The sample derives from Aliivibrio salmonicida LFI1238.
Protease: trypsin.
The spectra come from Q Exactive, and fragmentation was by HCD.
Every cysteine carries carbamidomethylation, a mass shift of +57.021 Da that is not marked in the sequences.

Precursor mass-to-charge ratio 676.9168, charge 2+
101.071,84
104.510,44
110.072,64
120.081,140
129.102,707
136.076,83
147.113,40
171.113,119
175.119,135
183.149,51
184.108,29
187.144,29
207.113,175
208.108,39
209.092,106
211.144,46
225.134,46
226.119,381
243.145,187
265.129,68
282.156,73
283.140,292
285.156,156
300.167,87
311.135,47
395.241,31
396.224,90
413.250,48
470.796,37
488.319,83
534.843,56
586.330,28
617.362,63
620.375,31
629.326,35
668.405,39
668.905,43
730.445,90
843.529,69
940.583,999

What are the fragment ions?
175.119 = y_1 +R; 488.319 = y_4 +TVI; 617.362 = y_5 +E; 730.445 = y_6 +L; 843.529 = y_7 +I; 940.583 = y_8 +P; 470.796 = y_8 2+; 534.843 = y_9 2+ +K; 620.375 = y_11 2+ +GN; 171.113 = b_2 +IG; 285.156 = b_3 +N; 413.250 = b_4 +K; 395.241 = b_4-H2O; 396.224 = b_4-NH3; 668.405 = prec-NH3 2+; 183.149 = internal PI-CO; 211.144 = internal PI; 243.145 = internal NK; 300.167 = internal GNK; 668.905 = prec-NH3 2+ isotope

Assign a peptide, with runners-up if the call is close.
{"IGNKPILETVIR": "very strong"}